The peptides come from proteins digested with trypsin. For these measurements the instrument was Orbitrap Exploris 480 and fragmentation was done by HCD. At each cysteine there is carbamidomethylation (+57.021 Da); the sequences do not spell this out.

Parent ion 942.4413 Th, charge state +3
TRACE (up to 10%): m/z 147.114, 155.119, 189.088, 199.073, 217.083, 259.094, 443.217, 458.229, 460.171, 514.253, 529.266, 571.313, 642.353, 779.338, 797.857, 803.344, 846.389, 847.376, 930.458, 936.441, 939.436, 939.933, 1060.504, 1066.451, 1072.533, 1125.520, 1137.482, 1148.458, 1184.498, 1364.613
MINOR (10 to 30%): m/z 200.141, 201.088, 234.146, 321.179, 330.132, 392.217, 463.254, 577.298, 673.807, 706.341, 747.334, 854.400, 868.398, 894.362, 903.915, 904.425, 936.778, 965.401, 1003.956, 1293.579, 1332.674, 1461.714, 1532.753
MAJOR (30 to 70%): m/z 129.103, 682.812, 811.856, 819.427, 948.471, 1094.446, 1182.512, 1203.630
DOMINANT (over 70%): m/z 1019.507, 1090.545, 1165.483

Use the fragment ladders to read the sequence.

The precursor appears at m/z 942.4413 with charge 3+; its neutral mass is 2824.302 Da.

y series (read from the C-terminus; start 19.018, water plus a proton):
y1 147.114: +128.096 = K
y2 234.146: +87.032 = S
y3 321.179: +87.033 = S
y4 392.217: +71.038 = A
y5 463.254: +71.037 = A
y6 577.298: +114.044 = N
y7 706.341: +129.043 = E
y8 819.427: +113.086 = L/I
y9 948.471: +129.044 = E
y10 1019.507: +71.036 = A
y11 1090.545: +71.038 = A
y12 1203.630: +113.085 = L/I
y13 1332.674: +129.044 = E
y14 1461.714: +129.040 = E
y15 1532.753: +71.039 = A
From the last y ion to the whole peptide (MH+): 1292.56 = unidentified residues

The b-ion series, read from the N-terminus, with a start of 1.007 (one proton):
b2 217.083: +216.076 = possibly D + T, or E + S (order not shown)
b4 460.171: +243.088 = possibly D + Q, or E + N, or G + W (order not shown)
b6 779.338: +319.167 = possibly R + Y (order not shown)
b7 894.362: +115.024 = D
b8 965.401: +71.039 = A
b9 1094.446: +129.045 = E
b10 1165.483: +71.037 = A
b11 1293.579: +128.096 = K
b12 1364.613: +71.034 = A

Putting the steps together: <gap 216.076><gap 243.088><gap 319.167>DAEAKAEELAAELENAASSK. This is not a full sequence. Each L may be isoleucine.

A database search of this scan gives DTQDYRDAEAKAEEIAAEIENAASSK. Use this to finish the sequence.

216.076: DT, 216.075 by calculation
243.088: QD, 243.086 by calculation
319.167: YR, 319.164 by calculation
Whole peptide: calculated 2824.300 Da, measured 2824.302.

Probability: 0.99
Fragment assignments:
mz,ion
129.103,y1-H2O
147.114,y1
189.088,a2
199.073,b2-H2O
200.141,internal AK
201.088,internal AE
217.083,b2
234.146,y2
259.094,internal EE
321.179,y3
330.132,internal AEE
392.217,y4
443.217,internal AEEI
458.229,internal KAEE
460.171,b4
463.254,y5
577.298,y6
673.807,b12-H2O²⁺
682.812,b12²⁺
706.341,y7
747.334,b13²⁺
779.338,b6
803.344,b14-NH3²⁺
811.856,b14²⁺
819.427,y8
868.398,b15²⁺
894.362,b7
903.915,b16²⁺
904.425,b16²⁺ isotope
930.458,y9-H2O
936.441,precursor-H2O³⁺
936.778,precursor-NH3³⁺
939.436,b17²⁺
939.933,b17²⁺ isotope
948.471,y9
965.401,b8
1003.956,b18²⁺
1019.507,y10
1060.504,b19²⁺
1066.451,a9
1072.533,y11-H2O
1090.545,y11
1094.446,b9
1137.482,a10
1148.458,b10-NH3
1165.483,b10
1203.630,y12
1293.579,b11
1332.674,y13
1364.613,b12
1461.714,y14
1532.753,y15